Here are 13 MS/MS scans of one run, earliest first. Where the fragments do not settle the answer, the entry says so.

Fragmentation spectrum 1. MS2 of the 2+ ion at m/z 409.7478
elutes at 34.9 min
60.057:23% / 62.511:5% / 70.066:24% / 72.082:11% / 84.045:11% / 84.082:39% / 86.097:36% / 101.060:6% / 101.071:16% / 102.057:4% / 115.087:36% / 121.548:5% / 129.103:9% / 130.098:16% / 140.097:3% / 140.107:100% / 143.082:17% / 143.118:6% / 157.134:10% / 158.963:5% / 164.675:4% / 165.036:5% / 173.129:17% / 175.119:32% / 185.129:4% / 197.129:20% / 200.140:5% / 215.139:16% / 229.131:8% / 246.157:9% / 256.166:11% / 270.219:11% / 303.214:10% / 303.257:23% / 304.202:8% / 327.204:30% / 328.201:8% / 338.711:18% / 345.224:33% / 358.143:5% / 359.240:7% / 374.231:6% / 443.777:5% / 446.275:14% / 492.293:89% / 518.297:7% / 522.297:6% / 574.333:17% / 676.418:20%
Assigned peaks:
72.082  imm V
115.087  a2
143.082  b2
175.119  y1
229.131  y2-NH3
246.157  y2
327.204  b3
328.201  y3-NH3
338.711  y5(2+)
345.224  y3
374.231  y6(2+)
492.293  y4
676.418  y5
Top hit: AAK[Propionyl]FVAR 90%
Protein's organism: Homo sapiens
Measured neutral mass: 817.481 Da
Order not shown by the fragments: none

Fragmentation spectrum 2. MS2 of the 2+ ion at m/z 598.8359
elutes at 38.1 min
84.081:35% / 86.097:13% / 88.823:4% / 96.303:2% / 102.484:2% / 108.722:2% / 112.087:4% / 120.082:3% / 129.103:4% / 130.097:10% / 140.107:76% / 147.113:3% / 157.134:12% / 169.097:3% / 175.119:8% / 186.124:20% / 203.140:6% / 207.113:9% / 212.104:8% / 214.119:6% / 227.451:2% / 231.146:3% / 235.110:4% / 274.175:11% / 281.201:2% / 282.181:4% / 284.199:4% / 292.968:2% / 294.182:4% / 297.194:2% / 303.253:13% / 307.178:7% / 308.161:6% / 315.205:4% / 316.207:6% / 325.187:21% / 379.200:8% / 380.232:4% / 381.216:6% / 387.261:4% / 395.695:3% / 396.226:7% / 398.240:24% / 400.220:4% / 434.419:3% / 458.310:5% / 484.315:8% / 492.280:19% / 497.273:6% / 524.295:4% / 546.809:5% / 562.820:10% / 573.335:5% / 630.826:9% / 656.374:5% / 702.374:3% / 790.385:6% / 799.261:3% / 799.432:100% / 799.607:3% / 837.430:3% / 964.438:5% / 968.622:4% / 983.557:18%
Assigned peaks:
112.087  imm R-NH3
175.119  y1
186.124  a2
214.119  b2
380.232  b3-H2O
381.216  b3-NH3
398.240  b3
400.220  y6(2+)
458.310  y3
492.280  y7(2+)
573.335  y4
702.374  y5
799.432  y6
983.557  y7
Top hit: NVK[Propionyl]PEDVK[Propionyl]R 90%
Protein's organism: Homo sapiens
Measured neutral mass: 1195.657 Da
Order not shown by the fragments: N1-V2, V7-K8

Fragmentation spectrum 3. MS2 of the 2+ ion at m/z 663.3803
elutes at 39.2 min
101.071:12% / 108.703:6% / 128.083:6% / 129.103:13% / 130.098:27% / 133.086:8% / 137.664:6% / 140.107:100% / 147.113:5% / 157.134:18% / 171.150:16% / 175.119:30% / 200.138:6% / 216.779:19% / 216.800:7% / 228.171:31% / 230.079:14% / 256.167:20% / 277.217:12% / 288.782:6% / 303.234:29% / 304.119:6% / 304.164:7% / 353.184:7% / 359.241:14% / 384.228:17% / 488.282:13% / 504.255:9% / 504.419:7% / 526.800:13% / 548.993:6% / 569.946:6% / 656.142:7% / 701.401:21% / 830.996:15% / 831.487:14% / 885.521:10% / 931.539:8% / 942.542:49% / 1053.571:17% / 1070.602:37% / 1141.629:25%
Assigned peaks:
101.071  imm Q
157.134  a1
175.119  y1
228.171  a2
256.167  b2
359.241  y3
384.228  b3
488.282  y4
526.800  y9-H2O(2+)
701.401  y6
885.521  y7
942.542  y8
1053.571  y9-NH3
1070.602  y9
1141.629  y10
Top hit: K[Propionyl]AQGK[Propionyl]NVEAIR 85% / [Propionyl]-KAQGK[Propionyl]NVEAIR 5%
Too few site-determining ions to place the modification firmly.
Protein's organism: Homo sapiens
Measured neutral mass: 1324.746 Da
Order not shown by the fragments: N6-V7, A9-I10

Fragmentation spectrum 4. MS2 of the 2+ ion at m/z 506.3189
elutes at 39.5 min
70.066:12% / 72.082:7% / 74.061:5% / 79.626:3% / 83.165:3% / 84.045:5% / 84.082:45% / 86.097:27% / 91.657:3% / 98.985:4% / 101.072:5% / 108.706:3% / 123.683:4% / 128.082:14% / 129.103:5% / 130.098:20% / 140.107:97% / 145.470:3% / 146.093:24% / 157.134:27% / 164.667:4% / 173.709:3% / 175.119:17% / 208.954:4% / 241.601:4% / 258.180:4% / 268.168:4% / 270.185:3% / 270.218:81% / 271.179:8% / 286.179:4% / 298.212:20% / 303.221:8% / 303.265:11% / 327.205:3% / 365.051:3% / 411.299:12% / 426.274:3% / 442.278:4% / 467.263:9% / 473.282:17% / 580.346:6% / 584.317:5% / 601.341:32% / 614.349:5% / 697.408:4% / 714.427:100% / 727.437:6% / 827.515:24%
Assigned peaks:
84.045  imm Q-NH3
86.097  imm L/I
101.072  imm Q
157.134  a1
175.119  y1
270.185  b4(2+)
270.218  a2
298.212  b2
327.205  b5(2+)
411.299  b3
473.282  y3
584.317  y4-NH3
601.341  y4
697.408  y5-NH3
714.427  y5
827.515  y6
Top hit: K[Propionyl]LLQNK[Propionyl]R 90%
Protein's organism: Homo sapiens
Measured neutral mass: 1010.623 Da
Order not shown by the fragments: none

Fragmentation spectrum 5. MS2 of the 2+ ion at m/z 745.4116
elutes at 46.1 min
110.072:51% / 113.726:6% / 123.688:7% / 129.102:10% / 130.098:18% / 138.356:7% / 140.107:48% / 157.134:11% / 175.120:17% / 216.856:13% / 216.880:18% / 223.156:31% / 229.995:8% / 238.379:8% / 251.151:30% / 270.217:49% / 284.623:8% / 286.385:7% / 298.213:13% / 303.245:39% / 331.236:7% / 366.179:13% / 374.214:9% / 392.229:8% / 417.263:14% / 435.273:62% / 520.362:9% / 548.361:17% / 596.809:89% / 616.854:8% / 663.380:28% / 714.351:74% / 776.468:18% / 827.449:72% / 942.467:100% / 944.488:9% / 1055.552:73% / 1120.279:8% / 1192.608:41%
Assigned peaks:
110.072  imm H
157.134  a1
175.120  y1
223.156  internal-IH-CO
251.151  internal-IH
270.217  a2
298.213  b2
366.179  internal-HID
374.214  y3
417.263  b3-H2O
435.273  b3
520.362  a4
548.361  b4
596.809  y10(2+)
663.380  b5
714.351  y6
776.468  b6
942.467  y8
1055.552  y9
1192.608  y10
Top hit: K[Propionyl]IHIDLPNEQAR 85%
Protein's organism: Homo sapiens
Measured neutral mass: 1488.809 Da
Order not shown by the fragments: K1-I2, P7-E9, Q10-A11

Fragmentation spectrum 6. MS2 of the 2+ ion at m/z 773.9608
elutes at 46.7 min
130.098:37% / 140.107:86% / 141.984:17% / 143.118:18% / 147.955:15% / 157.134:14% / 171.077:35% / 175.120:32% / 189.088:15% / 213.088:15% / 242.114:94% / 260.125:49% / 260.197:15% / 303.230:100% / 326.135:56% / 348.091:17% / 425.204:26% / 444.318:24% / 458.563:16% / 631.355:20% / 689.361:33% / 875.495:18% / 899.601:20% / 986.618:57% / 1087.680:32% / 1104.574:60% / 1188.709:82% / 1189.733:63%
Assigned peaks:
171.077  b2-H2O
189.088  b2
242.114  b3-H2O
260.125  b3
260.197  y2
444.318  y3
899.601  y7
986.618  y8
1087.680  y9
1188.709  y10
Top hit: STAVTTSSAK[Propionyl]IK[Propionyl]LK 85%
Protein's organism: Homo sapiens
Measured neutral mass: 1545.907 Da
Order not shown by the fragments: S1-T2, S8-I11, L13-K14

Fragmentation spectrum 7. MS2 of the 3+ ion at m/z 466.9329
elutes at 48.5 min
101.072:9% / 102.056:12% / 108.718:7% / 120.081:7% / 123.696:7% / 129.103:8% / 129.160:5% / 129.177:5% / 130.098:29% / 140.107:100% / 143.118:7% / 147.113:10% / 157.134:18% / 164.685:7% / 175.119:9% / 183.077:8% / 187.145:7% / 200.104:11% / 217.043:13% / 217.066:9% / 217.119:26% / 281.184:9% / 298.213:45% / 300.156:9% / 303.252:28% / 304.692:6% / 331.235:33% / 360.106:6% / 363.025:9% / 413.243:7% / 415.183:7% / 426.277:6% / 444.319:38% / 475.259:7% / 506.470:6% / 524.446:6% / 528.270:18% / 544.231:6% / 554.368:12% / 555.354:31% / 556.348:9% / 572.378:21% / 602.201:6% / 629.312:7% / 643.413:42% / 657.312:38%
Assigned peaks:
101.072  imm Q
102.056  imm E
129.103  y1-H2O
147.113  y1
200.104  internal-AQ
281.184  b2-NH3
298.213  b2
300.156  internal-K[Propionyl]D
331.235  y2
360.106  internal-DDE
413.243  b3
415.183  internal-K[Propionyl]DD
444.319  y3
528.270  b4
544.231  internal-K[Propionyl]DDE
554.368  y4-H2O
555.354  y4-NH3
572.378  y4
629.312  a5
643.413  y5
657.312  b5
Top hit: LK[Propionyl]DDEVAQLK[Propionyl]K 85%
Protein's organism: Homo sapiens
Measured neutral mass: 1397.777 Da
Order not shown by the fragments: L1-K2

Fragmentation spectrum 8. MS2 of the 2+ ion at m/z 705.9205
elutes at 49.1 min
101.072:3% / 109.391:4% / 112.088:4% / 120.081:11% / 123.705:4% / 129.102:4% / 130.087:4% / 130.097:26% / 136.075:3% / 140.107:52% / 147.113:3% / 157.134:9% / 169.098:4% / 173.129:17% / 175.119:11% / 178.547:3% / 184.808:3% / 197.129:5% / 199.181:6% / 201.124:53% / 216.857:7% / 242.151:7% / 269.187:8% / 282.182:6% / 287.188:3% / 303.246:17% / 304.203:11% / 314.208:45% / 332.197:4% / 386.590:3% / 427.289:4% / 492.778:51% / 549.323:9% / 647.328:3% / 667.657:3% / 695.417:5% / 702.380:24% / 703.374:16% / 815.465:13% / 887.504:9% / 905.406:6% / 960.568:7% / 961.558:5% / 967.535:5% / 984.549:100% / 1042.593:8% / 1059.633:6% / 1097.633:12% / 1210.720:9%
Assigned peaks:
112.088  imm R-NH3
173.129  a2
175.119  y1
201.124  b2
282.182  internal-PK[Propionyl]
314.208  b3
427.289  b4
492.778  y9(2+)
549.323  y10(2+)
703.374  y7
887.504  y8
984.549  y9
1097.633  y10
1210.720  y11
Top hit: TVLLPK[Propionyl]SGGVVER 90%
Protein's organism: Homo sapiens
Measured neutral mass: 1409.826 Da
Order not shown by the fragments: T1-V2, S7-E12

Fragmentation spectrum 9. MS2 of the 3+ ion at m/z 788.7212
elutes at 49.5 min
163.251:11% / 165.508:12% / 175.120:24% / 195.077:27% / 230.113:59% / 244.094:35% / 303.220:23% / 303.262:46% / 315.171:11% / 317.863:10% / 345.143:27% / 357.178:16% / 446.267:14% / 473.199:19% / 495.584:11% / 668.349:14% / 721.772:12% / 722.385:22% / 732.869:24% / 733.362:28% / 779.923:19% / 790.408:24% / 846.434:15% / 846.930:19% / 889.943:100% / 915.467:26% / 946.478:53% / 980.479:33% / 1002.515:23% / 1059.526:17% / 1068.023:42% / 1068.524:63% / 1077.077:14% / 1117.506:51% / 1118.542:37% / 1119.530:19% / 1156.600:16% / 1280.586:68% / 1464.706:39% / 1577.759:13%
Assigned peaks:
175.120  y1
230.113  b2
244.094  internal-QD
345.143  b3
357.178  internal-DQI
446.267  y3
473.199  b4
722.385  y5
732.869  y10(2+)
846.434  y12(2+)
846.930  y12(2+) 13C
889.943  y13(2+)
946.478  y14(2+)
980.479  y7
1059.526  y16-NH3(2+)
1068.023  y16(2+)
1068.524  y16(2+) 13C
1117.506  y8
1280.586  y9
1464.706  y10
Top hit: TQDQISNIK[Propionyl]YHEEFEK[Propionyl]SR 90%
Protein's organism: Homo sapiens
Measured neutral mass: 2363.142 Da
Order not shown by the fragments: T1-Q2, N7-I8, F14-E15, K16-S17

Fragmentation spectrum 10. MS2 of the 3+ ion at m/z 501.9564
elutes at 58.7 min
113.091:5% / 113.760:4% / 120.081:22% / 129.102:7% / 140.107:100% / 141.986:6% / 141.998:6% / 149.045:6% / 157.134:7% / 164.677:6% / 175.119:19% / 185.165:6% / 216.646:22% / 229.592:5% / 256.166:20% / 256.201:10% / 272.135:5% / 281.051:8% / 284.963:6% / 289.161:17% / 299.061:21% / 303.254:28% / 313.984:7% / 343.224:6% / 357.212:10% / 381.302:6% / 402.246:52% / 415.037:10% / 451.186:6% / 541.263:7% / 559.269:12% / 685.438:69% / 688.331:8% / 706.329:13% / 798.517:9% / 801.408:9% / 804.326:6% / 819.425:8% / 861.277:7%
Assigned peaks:
120.081  imm F
175.119  y1
256.166  b2
272.135  y2-NH3
289.161  y2
343.224  y5(2+)
357.212  b3
402.246  y3
541.263  b5-H2O
559.269  b5
685.438  y5
688.331  b6-H2O
706.329  b6
798.517  y6
801.408  b7-H2O
819.425  b7
Top hit: AK[Propionyl]TSDFLK[Propionyl]VLNR 80%
Measured neutral mass: 1502.847 Da

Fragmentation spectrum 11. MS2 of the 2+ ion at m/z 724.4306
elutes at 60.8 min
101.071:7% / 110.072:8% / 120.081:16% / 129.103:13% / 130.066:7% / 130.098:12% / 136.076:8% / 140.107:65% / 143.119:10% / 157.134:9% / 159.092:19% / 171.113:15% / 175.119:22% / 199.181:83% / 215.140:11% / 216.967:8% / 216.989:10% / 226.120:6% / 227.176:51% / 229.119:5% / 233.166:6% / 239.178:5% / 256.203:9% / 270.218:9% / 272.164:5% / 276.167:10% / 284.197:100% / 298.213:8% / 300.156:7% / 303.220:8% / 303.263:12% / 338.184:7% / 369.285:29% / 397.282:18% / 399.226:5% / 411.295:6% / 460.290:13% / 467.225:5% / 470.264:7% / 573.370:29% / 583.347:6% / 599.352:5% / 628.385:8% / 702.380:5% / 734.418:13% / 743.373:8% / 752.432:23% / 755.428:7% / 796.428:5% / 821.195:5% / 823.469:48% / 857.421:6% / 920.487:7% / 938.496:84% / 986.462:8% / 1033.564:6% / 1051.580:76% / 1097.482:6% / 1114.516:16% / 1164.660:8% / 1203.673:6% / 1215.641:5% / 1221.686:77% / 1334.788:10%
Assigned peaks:
136.076  imm Y
143.119  internal-LG-CO
171.113  internal-LG
175.119  y1
199.181  a2
227.176  b2
229.119  internal-LD
256.203  a3
276.167  y2
284.197  b3
300.156  internal-LDA
369.285  a4
397.282  b4
399.226  internal-GLLD
734.418  y5-H2O
752.432  y5
823.469  y6
920.487  y7-H2O
938.496  y7
1033.564  y8-H2O
1051.580  y8
1164.660  y9
1203.673  y10-H2O
1221.686  y10
Top hit: ILGLLDAYLK[Lactyl]TR 75%
Measured neutral mass: 1446.847 Da

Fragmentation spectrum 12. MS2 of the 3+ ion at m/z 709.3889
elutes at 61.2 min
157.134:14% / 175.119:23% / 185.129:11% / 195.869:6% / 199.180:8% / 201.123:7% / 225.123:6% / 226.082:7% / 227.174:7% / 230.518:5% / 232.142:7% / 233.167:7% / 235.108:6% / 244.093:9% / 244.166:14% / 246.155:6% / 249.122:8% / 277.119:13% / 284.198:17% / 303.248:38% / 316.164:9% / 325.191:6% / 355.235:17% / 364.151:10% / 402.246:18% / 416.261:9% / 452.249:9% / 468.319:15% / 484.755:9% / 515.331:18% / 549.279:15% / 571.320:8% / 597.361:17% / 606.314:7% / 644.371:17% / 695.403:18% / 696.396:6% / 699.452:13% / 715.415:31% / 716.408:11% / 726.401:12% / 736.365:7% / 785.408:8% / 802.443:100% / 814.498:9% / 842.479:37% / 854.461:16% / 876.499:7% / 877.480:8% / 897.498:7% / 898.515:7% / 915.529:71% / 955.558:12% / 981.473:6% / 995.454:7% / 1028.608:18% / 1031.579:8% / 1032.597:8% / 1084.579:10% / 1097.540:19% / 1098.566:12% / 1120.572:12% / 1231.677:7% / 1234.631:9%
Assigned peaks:
157.134  internal-AL-CO
175.119  y1
185.129  internal-AL
199.180  internal-LL-CO
201.123  internal-LS
226.082  internal-NE-H2O
227.174  internal-LL
244.093  internal-NE
284.198  b2
355.235  b3
402.246  y4
468.319  b4
484.755  b8(2+)
515.331  y5
549.279  b9(2+)
597.361  b5
644.371  y6
715.415  y7
726.401  b6
785.408  y8-NH3
802.443  y8
854.461  b7
915.529  y9
1028.608  y10
1097.540  b9
Top hit: VK[Propionyl]ALEEQNELLSAELGGLR at M+1 90%
Protein's organism: Homo sapiens
Measured neutral mass: 2125.145 Da (M+1 peak)
Order not shown by the fragments: V1-K2, G16-L18

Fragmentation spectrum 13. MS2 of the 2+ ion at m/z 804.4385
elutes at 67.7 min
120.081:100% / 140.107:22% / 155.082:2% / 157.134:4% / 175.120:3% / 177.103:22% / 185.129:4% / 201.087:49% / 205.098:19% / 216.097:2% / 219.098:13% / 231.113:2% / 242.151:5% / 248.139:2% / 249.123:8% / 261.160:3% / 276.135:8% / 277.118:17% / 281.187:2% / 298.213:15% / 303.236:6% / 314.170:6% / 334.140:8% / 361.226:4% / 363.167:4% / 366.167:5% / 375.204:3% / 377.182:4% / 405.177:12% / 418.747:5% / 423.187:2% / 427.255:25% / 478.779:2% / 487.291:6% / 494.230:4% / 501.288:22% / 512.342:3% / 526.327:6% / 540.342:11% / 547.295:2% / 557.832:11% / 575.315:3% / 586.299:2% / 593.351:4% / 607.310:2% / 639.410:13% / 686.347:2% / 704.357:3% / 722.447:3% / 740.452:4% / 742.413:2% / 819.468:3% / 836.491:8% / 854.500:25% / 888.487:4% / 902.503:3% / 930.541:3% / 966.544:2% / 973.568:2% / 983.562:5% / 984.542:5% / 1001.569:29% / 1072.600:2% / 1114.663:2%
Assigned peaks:
120.081  imm F
157.134  internal-LA-CO
177.103  internal-GF-CO
185.129  internal-LA
201.087  y2-H2O
205.098  internal-GF
216.097  internal-TN
219.098  y2
242.151  internal-LAG
249.123  internal-FE-CO
261.160  internal-FL
276.135  internal-AGF
277.118  internal-FE
281.187  b2-NH3
298.213  b2
314.170  internal-K[Propionyl]E
334.140  internal-GFE
363.167  internal-TNF
366.167  y3
375.204  internal-NFL
405.177  y4-H2O
418.747  b7-H2O(2+)
423.187  y4
427.255  b3
494.230  y5
501.288  b8(2+)
512.342  a4
526.327  internal-K[Propionyl]EIV
540.342  b4
557.832  b9(2+)
593.351  b10(2+)
607.310  y6
639.410  b5
722.447  b6-H2O
740.452  b6
836.491  b7-H2O
854.500  b7
973.568  a8
983.562  b8-H2O
984.542  b8-NH3
1001.569  b8
1114.663  b9
Top hit: LK[Propionyl]EIVTNFLAGFEA 90%
Protein's organism: Homo sapiens
Measured neutral mass: 1606.862 Da
Order not shown by the fragments: L1-K2, E13-A14

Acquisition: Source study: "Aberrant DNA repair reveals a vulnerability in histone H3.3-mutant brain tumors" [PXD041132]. The sample was prepared from Homo sapiens. The sample: run type: blank. The protease used was trypsin. Peptides were fragmented with HCD and the spectra were recorded on Q Exactive HF.